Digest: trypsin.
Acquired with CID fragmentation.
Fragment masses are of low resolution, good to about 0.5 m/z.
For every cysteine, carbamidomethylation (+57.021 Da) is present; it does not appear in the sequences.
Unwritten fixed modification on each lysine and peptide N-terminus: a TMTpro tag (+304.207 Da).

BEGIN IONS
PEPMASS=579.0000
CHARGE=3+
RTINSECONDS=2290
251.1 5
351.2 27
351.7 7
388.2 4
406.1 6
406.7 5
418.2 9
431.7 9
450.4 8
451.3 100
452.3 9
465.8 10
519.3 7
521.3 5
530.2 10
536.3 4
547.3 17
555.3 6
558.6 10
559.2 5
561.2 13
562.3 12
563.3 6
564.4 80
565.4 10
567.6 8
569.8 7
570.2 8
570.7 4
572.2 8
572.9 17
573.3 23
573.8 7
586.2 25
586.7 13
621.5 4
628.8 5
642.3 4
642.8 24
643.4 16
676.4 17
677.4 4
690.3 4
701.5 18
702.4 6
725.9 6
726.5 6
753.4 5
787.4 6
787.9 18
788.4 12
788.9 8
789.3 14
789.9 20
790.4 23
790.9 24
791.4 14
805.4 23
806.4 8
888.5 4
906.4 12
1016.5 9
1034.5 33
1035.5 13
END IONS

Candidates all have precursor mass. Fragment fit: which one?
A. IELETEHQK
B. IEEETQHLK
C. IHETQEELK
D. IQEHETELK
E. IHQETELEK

Answer: B, IEEETQHLK. Count the b and y ions that match: 5 for A, 14 for B, 7 for C, 7 for D and 6 for E.

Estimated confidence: 99%
Peak labels:
351.2: y3^2+
418.2: b1
451.3: y1
452.3: y1 iso1
465.8: y5^2+
519.3: a2
521.3: y6-H2O^2+
530.2: y6^2+
547.3: b2
564.4: y2
565.4: y2 iso1
573.3: parent-H2O^3+
642.8: b8^2+
676.4: b3
677.4: b3 iso1
701.5: y3
702.4: y3 iso1
787.4: b4-H2O
805.4: b4
806.4: b4 iso1
888.5: b5-H2O
906.4: b5
1016.5: b6-H2O
1034.5: b6
1035.5: b6 iso1